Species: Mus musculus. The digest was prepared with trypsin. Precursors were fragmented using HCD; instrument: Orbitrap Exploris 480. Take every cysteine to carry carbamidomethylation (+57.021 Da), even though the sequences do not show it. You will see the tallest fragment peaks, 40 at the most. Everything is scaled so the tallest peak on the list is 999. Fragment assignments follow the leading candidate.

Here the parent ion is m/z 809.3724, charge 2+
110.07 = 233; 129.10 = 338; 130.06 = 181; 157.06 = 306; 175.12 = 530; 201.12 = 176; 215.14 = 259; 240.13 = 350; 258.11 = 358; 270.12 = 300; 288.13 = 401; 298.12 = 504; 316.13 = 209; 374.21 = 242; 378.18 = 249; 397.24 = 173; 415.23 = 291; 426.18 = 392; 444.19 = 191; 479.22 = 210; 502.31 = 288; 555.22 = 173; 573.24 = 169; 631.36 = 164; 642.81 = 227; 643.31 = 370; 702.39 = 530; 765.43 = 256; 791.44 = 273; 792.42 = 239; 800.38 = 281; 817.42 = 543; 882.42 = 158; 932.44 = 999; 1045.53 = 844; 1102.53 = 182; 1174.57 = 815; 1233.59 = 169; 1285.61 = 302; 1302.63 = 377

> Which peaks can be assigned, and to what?
175.12 is y1, 258.11 is internal QE, 288.13 is a2, 298.12 is b2-H2O, 316.13 is b2, 374.21 is y3, 426.18 is b3-H2O, 444.19 is b3, 502.31 is y4, 555.22 is b4-H2O, 631.36 is y5, 642.81 is y11-H2O 2+, 643.31 is y11-NH3 2+, 702.39 is y6, 800.38 is prec-H2O 2+, 817.42 is y7, 932.44 is y8, 1045.53 is y9, 1174.57 is y10, 1285.61 is y11-NH3, 1302.63 is y11

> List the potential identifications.
EWQELDDAEKAQR 0.90